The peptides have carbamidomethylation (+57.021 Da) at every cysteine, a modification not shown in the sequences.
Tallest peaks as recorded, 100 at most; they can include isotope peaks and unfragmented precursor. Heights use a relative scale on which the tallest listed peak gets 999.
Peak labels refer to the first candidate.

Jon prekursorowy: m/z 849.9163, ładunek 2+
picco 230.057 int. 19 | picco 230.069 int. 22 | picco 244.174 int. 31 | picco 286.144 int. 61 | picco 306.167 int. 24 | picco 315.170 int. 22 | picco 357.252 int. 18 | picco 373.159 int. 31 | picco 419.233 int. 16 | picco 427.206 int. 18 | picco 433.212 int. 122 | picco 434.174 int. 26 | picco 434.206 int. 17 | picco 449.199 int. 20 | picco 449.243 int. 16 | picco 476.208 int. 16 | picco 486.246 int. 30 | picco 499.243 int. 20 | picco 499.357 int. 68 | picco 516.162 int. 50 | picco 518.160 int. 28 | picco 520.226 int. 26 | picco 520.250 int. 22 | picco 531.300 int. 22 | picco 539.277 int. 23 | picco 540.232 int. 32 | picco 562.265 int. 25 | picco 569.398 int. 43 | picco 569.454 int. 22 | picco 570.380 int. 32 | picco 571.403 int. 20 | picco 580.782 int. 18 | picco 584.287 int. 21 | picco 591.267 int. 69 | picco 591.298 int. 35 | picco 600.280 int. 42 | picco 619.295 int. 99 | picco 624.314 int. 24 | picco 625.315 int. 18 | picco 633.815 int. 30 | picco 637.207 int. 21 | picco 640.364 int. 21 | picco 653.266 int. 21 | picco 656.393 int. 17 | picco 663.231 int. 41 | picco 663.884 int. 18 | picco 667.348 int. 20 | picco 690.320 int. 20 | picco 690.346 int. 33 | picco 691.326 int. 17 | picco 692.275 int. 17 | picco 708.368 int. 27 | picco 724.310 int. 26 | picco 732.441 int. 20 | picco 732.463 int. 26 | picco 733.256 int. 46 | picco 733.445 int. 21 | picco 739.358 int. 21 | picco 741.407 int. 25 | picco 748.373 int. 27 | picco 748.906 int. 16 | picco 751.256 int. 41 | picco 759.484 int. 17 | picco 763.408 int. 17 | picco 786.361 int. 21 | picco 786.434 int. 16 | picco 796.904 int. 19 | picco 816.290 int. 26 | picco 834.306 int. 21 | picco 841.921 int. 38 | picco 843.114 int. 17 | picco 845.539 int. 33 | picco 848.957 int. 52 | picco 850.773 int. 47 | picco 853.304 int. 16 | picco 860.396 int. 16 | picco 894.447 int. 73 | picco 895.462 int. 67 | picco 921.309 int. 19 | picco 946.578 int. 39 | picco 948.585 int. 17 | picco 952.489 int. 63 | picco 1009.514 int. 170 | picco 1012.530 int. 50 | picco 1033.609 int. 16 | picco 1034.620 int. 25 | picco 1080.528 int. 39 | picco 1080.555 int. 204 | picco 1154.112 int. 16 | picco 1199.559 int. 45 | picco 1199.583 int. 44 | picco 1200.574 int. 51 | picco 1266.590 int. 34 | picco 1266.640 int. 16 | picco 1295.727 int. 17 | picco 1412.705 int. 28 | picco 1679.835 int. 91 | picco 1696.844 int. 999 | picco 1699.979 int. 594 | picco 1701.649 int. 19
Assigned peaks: 357.252 y3, 895.462 y7, 952.489 y8, 1009.514 y9, 1080.528 y10, 1266.640 y11, 633.815 y11^2, 286.144 b3, 433.212 b4, 619.295 b5, 690.320 b6, 748.373 y13-NH3^2, 786.361 b8-H2O, 591.298 a5, 691.326 b6 iso1
Peptide: DAVFWAGGPYYDIPK 99%
Theoretical neutral mass: 1697.8090 Da | Error: +5.3 ppm | Cleavages seen: 7 of 14 | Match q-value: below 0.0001 | Precursor neutral mass: 1697.818 Da

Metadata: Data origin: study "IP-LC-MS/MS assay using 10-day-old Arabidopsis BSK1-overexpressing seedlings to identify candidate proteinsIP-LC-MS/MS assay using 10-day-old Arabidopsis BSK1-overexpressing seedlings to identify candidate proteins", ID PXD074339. Organism of origin: Arabidopsis thaliana. Experimental condition: material: seedlings; time: 10 days; extract: anti-GFP immunoprecipitation. Peptides were produced with trypsin as the protease. Recorded with CID fragmentation (instrument: timsTOF Pro).